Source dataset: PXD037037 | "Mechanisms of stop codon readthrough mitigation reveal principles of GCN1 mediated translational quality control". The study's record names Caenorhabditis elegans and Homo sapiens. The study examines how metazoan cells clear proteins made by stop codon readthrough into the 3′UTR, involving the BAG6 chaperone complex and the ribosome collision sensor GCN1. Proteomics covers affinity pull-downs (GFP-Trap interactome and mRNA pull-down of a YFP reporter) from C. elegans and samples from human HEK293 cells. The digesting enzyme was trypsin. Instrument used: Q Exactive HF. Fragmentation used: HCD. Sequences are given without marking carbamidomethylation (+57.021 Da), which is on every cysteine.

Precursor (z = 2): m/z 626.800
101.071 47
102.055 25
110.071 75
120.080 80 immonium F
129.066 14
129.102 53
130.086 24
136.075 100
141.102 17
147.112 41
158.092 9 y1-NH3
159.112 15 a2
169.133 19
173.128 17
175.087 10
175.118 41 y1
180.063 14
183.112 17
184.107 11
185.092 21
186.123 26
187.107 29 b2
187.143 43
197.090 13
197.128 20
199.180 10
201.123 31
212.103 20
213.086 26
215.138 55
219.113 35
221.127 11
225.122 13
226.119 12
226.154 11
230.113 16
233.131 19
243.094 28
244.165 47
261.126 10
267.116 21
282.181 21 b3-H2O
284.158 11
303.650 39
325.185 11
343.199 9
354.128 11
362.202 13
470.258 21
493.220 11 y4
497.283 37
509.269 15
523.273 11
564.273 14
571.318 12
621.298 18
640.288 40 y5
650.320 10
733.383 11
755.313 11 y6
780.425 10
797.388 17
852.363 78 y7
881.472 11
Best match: VSLTPDFSACR (firm, 99%)
Modified residues: only the fixed ones | Bonds covered: 6 of 10 | Protein: Putative ribosome-binding factor A, mitochondrial (RBFA, Q8N0V3) | Protein positions: 127-137 | Observed mass: 1251.585 Da | Order not fixed by the main ion series: V1-S2, L3-T4, S8-C10
Another precursor seems to contribute: ELQTASIFGSAK (2+, m/z 626.33): 147.11 -> y1 | 362.20 -> y4 | 509.27 -> y5 | 780.43 -> y8 | 881.47 -> y9